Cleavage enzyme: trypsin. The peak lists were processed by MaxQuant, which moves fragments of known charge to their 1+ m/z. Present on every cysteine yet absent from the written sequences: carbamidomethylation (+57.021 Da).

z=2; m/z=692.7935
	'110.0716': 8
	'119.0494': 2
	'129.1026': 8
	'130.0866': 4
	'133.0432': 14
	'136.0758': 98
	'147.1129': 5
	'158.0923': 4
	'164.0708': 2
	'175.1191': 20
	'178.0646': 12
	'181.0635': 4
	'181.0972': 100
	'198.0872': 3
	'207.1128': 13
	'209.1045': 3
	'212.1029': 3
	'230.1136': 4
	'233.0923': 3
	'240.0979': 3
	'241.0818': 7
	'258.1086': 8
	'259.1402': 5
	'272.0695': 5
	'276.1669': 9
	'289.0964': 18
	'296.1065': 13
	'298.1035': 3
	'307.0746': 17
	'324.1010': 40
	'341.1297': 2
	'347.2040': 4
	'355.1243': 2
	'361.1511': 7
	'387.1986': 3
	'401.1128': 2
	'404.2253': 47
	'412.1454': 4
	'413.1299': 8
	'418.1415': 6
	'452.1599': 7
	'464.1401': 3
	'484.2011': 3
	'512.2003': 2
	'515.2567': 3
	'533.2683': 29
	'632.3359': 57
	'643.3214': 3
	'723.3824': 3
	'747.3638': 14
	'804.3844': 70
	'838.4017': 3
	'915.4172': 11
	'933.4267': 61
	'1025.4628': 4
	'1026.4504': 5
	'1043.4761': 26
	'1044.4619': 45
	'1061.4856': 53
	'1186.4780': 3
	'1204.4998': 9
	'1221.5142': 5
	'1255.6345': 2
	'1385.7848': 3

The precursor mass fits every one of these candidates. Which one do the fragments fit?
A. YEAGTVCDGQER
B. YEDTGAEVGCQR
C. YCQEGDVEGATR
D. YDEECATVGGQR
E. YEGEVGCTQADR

The answer is C.

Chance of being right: 0.99
Ion assignments: {"133.0432": "imm. C(cam)", "136.0758": "imm. Y", "158.0923": "y1-NH3", "175.1191": "y1", "212.1029": "GAT-H2O internal", "230.1136": "GAT internal", "240.0979": "QE-H2O internal", "258.1086": "QE internal", "259.1402": "y2-NH3", "276.1669": "y2", "289.0964": "CQ internal", "296.1065": "a2", "324.1010": "b2", "347.2040": "y3", "387.1986": "y4-NH3", "404.2253": "y4", "418.1415": "CQE internal", "452.1599": "b3", "515.2567": "y5-H2O", "533.2683": "y5", "632.3359": "y6", "747.3638": "y7", "804.3844": "y8", "915.4172": "y9-H2O", "933.4267": "y9", "1043.4761": "y10-H2O", "1044.4619": "y10-NH3", "1061.4856": "y10", "1204.4998": "y11-NH3", "1221.5142": "y11"}